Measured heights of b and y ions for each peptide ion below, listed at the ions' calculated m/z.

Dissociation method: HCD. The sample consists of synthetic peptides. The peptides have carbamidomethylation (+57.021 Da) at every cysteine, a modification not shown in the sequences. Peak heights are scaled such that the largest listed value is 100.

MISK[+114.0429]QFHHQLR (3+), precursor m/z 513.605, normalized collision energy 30
175.119 3 y1
245.132 6 b2
277.164 2 y4 2+
288.203 2 y2
345.693 2 y5 2+
416.262 5 y3
419.228 1 y6 2+
483.257 3 y7 2+
553.320 12 y4
604.326 8 y8 2+
647.842 100 y9 2+
690.379 7 y5
704.384 26 y10 2+
837.448 5 y6
965.506 5 y7

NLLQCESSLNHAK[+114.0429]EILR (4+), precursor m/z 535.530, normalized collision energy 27
175.119 6 y1
228.134 22 b2
288.203 4 y2
341.218 14 b3
401.287 3 y3
403.235 4 y9 3+
432.246 3 y10 3+
469.277 9 b4
490.785 13 y7 2+
530.330 6 y4
547.807 24 y8 2+
557.614 7 y13 3+
600.300 5 y14 3+
604.349 21 y9 2+
629.308 12 b5
637.995 15 y15 3+
647.865 55 y10 2+
691.381 100 y11 2+
755.902 22 y12 2+
772.468 5 y5
835.918 49 y13 2+
843.505 10 y6
980.564 4 y7

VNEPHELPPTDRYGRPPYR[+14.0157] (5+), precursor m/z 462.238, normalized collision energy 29
189.135 6 y1
214.119 10 b2
273.655 3 y4 2+
343.161 2 b3
360.202 16 y8 3+
449.251 2 y3
458.730 3 b8 2+
461.748 8 y7 2+
464.577 20 y11 3+
496.928 90 y12 3+
534.623 73 y13 3+
539.799 14 y8 2+
546.303 16 y4
577.637 100 y14 3+
623.324 53 y15 3+
655.674 67 y16 3+
696.363 3 y11 2+
744.889 17 y12 2+
801.431 7 y13 2+
865.952 7 y14 2+

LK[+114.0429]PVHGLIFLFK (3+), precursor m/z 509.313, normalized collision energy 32
147.113 43 y1
294.181 42 y2
345.208 20 b5 2+
356.229 18 b2
373.719 20 b6 2+
407.265 14 y3
430.261 25 b7 2+
486.803 34 b8 2+
487.795 94 y8 2+
537.329 13 y9 2+
552.350 15 b4
554.334 23 y4
560.337 23 b9 2+
585.855 100 y10 2+
616.879 4 b10 2+
667.418 21 y5
689.409 6 b5
706.924 35 y11 2+
746.431 6 b6
780.502 11 y6
837.523 62 y7
859.515 10 b7
972.599 7 b8
974.582 26 y8
1073.651 3 y9
1119.667 12 b9
1170.703 7 y10
1232.751 4 b10

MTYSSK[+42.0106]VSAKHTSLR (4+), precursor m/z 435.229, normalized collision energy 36
175.119 31 y1
233.095 17 b2
288.203 4 y2
307.174 24 y5 2+
371.222 6 y6 2+
375.235 22 y3
450.257 54 y8 2+
476.283 65 y4
499.791 37 y9 2+
584.844 23 y10 2+
613.342 100 y5
628.359 26 y11 2+
671.875 40 y12 2+
741.437 25 y6
812.474 21 y7
899.506 100 y8
998.574 53 y9

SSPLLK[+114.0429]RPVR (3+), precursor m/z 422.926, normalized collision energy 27
175.071 9 b2
175.119 2 y1
371.240 1 y3
385.243 3 y5 2+
441.785 15 y6 2+
498.327 18 y7 2+
546.854 100 y8 2+
590.370 3 y9 2+

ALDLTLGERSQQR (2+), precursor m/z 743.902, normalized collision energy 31
175.119 19 y1
185.128 5 b2
300.155 19 b3
303.178 3 y2
413.239 3 b4
430.720 2 y7 2+
431.236 2 y3
487.262 4 y8 2+
514.287 5 b5
518.268 6 y4
537.786 3 y9 2+
594.328 100 y10 2+
651.842 6 y11 2+
674.369 3 y5
708.384 1 y12 2+
860.433 3 y7
969.536 2 b9
1056.568 2 b10
1184.627 3 b11
1312.686 6 b12

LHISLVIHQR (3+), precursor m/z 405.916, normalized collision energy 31
175.119 40 y1
220.622 36 y3 2+
251.150 78 b2
277.164 16 y4 2+
303.178 37 y2
326.698 13 y5 2+
364.234 12 b3
383.240 7 y6 2+
426.756 18 y7 2+
440.236 100 y3
451.266 25 b4
483.298 7 y8 2+
553.320 85 y4
564.350 12 b5
652.389 43 y5
663.419 12 b6
765.473 13 y6
852.505 29 y7

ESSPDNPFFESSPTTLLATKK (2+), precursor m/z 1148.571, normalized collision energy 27
376.255 27 y3
447.293 36 y4
560.377 18 y5
630.237 18 b6
673.461 9 y6
833.956 45 y15 2+
874.358 18 b8
890.978 55 y16 2+
972.609 45 y9
997.017 100 y18 2+
1021.426 18 b9
1040.533 27 y19 2+
1059.641 27 y10
1146.673 73 y11
1150.469 9 b10
1275.715 64 y12
1422.784 45 y13
1569.852 18 y14
1666.905 64 y15

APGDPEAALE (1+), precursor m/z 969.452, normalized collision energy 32
169.097 10 b2
226.119 10 b3
261.145 13 y2
341.146 81 b4
403.219 7 y4
567.241 76 b6
629.314 97 y6
638.278 100 b7
709.315 61 b8
822.399 29 b9
898.415 21 y9

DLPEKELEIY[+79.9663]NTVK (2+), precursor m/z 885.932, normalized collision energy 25
147.113 2 y1
658.828 7 y10 2+
704.302 9 y5
712.351 2 b6
763.345 6 b12 2+
771.876 100 y12 2+
817.386 2 y6
825.435 3 b7
828.418 35 y13 2+
946.428 2 y7
1059.512 5 y8
1067.562 2 b9
1188.555 7 y9
1316.650 2 y10

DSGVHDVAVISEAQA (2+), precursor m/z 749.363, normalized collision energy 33
218.114 24 y2
289.151 10 y3
391.177 6 b8 2+
440.712 13 b9 2+
496.215 10 b5
497.254 5 b10 2+
540.770 5 b11 2+
611.242 21 b6
710.310 38 b7
781.348 68 b8
880.416 100 b9
993.500 45 b10
1080.532 9 b11
1209.575 8 b12
1280.612 8 b13

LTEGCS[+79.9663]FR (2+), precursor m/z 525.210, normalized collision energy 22
175.119 12 y1
215.139 88 b2
322.187 13 y2
344.182 4 b3
418.144 21 y6 2+
468.668 53 y7 2+
489.186 7 y3
649.216 9 y4
706.238 68 y5
835.280 100 y6
936.328 58 y7

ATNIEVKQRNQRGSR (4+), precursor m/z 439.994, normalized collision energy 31
173.092 7 b2
287.135 1 b3
410.238 8 y10 3+
453.252 26 y11 3+
490.946 34 y12 3+
528.961 100 y13 3+
562.643 33 y14 3+
614.853 1 y10 2+
679.374 3 y11 2+